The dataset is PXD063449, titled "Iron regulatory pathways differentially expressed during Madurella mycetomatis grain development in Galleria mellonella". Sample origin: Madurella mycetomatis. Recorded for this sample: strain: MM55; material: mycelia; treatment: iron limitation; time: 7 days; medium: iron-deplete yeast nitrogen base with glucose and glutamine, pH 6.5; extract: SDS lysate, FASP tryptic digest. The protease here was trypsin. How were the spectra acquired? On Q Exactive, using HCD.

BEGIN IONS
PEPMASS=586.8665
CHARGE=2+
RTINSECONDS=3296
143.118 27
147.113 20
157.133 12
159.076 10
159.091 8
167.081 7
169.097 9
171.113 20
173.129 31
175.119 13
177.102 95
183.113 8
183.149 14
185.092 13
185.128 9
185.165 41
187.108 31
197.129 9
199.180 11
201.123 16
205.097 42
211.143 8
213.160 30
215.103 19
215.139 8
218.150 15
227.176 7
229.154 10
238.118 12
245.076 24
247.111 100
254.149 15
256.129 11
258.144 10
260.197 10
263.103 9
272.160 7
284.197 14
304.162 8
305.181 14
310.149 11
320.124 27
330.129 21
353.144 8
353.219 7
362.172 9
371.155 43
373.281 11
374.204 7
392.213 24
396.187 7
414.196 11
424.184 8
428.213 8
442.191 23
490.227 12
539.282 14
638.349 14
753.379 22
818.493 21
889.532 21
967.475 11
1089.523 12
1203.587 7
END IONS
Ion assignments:
y1 +K	147.113
y2 +L	260.197
y3 +L	373.281
y8	818.493
y9 +A	889.532
b2 +GI	171.113
b3 +I	284.197
a2	143.118
Candidates, best first:
  GIIASSTGLLLK [highly likely]
Elemental formula: C53H97N13O16
Theoretical neutral mass: 1171.7176 Da
Precursor error: +0.7 ppm
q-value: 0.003
Source protein: CTP synthase (MMYC01_210258, A0A175VNK9)
Protein's organism: Madurella mycetomatis